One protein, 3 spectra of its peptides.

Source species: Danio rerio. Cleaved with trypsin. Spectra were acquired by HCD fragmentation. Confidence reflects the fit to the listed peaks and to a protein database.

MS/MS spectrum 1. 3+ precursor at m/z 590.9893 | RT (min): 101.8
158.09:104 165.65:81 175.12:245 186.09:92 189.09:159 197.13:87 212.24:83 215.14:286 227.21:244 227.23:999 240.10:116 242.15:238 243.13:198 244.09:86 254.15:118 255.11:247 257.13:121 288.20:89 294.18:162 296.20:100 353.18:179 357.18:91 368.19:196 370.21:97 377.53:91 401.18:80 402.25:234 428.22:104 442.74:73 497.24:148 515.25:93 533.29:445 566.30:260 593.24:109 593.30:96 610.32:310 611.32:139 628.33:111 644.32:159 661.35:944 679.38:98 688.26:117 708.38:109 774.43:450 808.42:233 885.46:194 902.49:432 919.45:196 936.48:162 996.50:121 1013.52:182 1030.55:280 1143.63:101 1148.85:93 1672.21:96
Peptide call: LENASIIQQLQMNLR, firm, 99%
Ions assigned: y1 175.12; y2 288.20; y3 402.25; y4 533.29; y5 661.35; y6 774.43; y7 902.49; y8 1030.55; y9 1143.63; b2 243.13; b3 357.18; b4 428.22; b5 515.25; b6 628.33; y1-NH3 158.09; y5-NH3 644.32; y7-NH3 885.46; y8-NH3 1013.52; b5-H2O 497.24; b6-H2O 610.32; a2 215.14; NA internal 186.09; IQ internal 242.15; EN internal 244.09; QQ internal 257.13; IQQ internal 370.21

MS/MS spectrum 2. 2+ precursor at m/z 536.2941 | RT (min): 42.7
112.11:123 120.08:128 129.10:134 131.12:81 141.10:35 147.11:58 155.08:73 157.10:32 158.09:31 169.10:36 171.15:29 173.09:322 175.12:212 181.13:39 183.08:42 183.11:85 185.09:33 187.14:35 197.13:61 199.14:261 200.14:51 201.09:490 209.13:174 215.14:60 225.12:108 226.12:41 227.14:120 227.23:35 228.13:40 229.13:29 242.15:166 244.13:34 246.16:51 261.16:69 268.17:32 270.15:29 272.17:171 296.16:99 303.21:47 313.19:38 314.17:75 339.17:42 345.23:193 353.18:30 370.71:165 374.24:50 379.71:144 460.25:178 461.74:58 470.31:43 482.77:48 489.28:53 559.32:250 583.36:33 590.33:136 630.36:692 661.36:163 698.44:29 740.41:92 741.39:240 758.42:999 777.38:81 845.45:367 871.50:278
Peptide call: AEIQAVDVAR, firm, 99%
Ions assigned: y1 175.12; y2 246.16; y3 345.23; y4 460.25; y5 559.32; y6 630.36; y7 758.42; y7^2 379.71; y8 871.50; b2 201.09; b3 314.17; y1-NH3 158.09; y2-NH3 229.13; y7-H2O 740.41; y7-NH3 741.39; y7-H2O^2 370.71; b2-H2O 183.08; b3-H2O 296.16; a2 173.09; IQ internal 242.15; IQA internal 313.19

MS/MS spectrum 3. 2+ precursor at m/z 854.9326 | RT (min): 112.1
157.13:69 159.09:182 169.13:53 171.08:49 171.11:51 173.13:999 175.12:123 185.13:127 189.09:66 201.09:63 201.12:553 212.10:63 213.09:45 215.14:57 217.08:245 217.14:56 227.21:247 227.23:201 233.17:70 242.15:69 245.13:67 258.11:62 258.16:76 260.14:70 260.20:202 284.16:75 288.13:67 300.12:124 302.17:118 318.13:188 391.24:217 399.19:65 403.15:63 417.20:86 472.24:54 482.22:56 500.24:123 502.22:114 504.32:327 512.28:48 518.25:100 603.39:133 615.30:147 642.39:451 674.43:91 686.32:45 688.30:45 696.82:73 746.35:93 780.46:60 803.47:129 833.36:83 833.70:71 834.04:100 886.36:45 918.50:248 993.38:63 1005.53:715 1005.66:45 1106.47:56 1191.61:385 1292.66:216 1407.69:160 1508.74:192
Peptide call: SLTDTWSDEAVLMLK, firm, 99%
Ions assigned: y2 260.20; y3 391.24; y4 504.32; y5 603.39; y6 674.43; y7 803.47; y8 918.50; y9 1005.53; y10 1191.61; y11 1292.66; y12 1407.69; y13 1508.74; b2 201.12; b3 302.17; b4 417.20; b5 518.25; b10 1106.47; b3-H2O 284.16; b4-H2O 399.19; b5-H2O 500.24; b6-H2O 686.32; a2 173.13; AV internal 171.11; TD-CO internal 189.09; EA internal 201.09; LT internal 215.14; TD internal 217.08; LM-CO internal 217.14; LM internal 245.13; TW-CO internal 260.14; TW internal 288.13; TDT-H2O internal 300.12; TDT internal 318.13; SDEA internal 403.15; immonium W 159.09

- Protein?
  Tudor domain-containing protein 1 (tdrd1, Q58EK5).

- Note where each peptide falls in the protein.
  AEIQAVDVAR (242-251), LENASIIQQLQMNLR (426-440), SLTDTWSDEAVLMLK (526-540).

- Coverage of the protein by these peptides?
  Covered residues: 40/1175 (3%).